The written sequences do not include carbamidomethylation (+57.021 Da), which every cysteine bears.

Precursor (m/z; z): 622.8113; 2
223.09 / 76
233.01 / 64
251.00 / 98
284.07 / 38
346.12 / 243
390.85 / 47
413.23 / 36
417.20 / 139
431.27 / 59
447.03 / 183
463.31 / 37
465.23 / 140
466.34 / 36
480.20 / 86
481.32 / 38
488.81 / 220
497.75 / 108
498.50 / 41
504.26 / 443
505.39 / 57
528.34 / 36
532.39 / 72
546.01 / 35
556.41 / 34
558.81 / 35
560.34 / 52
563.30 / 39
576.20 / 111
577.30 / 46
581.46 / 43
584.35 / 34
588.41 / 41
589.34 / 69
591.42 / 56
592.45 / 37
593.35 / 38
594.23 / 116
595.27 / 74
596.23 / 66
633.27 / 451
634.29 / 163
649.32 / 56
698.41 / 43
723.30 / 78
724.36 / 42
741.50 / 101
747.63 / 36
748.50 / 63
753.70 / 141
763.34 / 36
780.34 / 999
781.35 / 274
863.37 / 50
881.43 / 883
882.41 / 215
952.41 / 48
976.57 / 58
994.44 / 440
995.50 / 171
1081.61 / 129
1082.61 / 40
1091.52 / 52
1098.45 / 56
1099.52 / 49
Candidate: YSLTFESAAQK
Confidence in the match: high
PTMs: none | Elemental formula: C56H85N13O19 | Mass error: -0.3 ppm | Bond coverage: 8 of 10 | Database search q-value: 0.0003 | Protein: Chromosome partition protein Smc (p115, Q5ZZM9) | Location: 738-748 | Species: Mesomycoplasma hyopneumoniae | Precursor neutral mass: 1243.608 Da | Residues the ladder does not order: A8-Q10
Marked peaks: [(223.09, "a2"), (233.01, "b2-H2O"), (251.00, "b2"), (346.12, "y3 or b3-H2O"), (417.20, "y4"), (465.23, "b4"), (466.34, "b4+i"), (488.81, "y9-H2O^2"), (497.75, "y9^2"), (504.26, "y5"), (505.39, "y5+i"), (594.23, "b5-H2O"), (633.27, "y6"), (634.29, "y6+i"), (723.30, "b6-H2O"), (724.36, "b6-H2O+i"), (741.50, "b6"), (763.34, "y7-NH3"), (780.34, "y7"), (781.35, "y7+i"), (863.37, "y8-H2O"), (881.43, "y8"), (882.41, "y8+i"), (952.41, "b9-H2O"), (994.44, "y9"), (995.50, "y9+i"), (1081.61, "y10"), (1082.61, "y10+i"), (1098.45, "b10"), (1099.52, "b10+i")]

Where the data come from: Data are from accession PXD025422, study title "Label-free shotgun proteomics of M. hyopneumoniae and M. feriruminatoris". Species listed for the study: Mesomycoplasma hyopneumoniae 232 and Mycoplasma feriruminatoris. Conditions of this sample: strain: 232; material: cells; medium: Hayflick medium without glucose with 0.5% sodium pyruvate; time: 48 h growth. Digestion was done with trypsin. Setup: LTQ Orbitrap Velos, CID. Expect fragment mass errors of up to 0.5 m/z.